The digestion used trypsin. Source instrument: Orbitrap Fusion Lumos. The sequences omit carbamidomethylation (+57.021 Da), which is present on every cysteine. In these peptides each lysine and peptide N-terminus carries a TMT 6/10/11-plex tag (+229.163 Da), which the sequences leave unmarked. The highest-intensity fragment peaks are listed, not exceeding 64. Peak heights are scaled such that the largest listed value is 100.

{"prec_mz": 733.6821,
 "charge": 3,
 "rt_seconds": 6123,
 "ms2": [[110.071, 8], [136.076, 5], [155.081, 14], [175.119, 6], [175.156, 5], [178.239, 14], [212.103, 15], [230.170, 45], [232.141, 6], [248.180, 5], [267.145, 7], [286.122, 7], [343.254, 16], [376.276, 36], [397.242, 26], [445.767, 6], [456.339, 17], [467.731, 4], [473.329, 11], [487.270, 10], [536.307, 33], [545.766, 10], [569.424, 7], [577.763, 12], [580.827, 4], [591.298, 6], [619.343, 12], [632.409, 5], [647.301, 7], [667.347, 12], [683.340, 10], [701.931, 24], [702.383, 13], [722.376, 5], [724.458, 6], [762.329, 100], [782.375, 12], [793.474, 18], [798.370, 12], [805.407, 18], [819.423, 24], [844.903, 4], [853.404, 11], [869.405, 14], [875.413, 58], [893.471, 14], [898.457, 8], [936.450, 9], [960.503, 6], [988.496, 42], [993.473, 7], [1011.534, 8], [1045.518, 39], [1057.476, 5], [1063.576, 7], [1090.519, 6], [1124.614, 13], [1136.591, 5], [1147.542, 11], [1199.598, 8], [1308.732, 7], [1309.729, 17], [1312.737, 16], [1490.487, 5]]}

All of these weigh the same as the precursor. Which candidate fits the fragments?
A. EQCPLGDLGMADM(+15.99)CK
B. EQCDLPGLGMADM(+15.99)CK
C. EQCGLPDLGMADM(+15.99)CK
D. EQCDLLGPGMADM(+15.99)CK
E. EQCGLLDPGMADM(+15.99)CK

Candidate D. Number of matched b and y ions: 9 for A, 11 for B, 9 for C, 14 for D and 11 for E.

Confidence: fairly high, 85%
Could also be: EQCDLLGPGM(+15.99)ADMCK, very low, 15%
Fragment assignments, taking the likeliest candidate: 376.276 y1; 536.307 y2; 683.340 y3; 798.370 y4; 869.405 y5; 1057.476 y7; 577.763 y8²⁺; 487.270 b2; 647.301 b3; 762.329 b4; 875.413 b5; 988.496 b6; 1045.518 b7; 1199.598 b9; 619.343 y3-CH4SO; 805.407 y5-CH4SO; 936.450 y6-CH4SO; 993.473 y7-CH4SO; 1090.519 y8-CH4SO; 545.766 y8-CH4SO²⁺; 1147.542 y9-CH4SO; 960.503 a6; 155.081 GP internal; 212.103 GPG internal; 286.122 PGM internal; 230.170 tag ion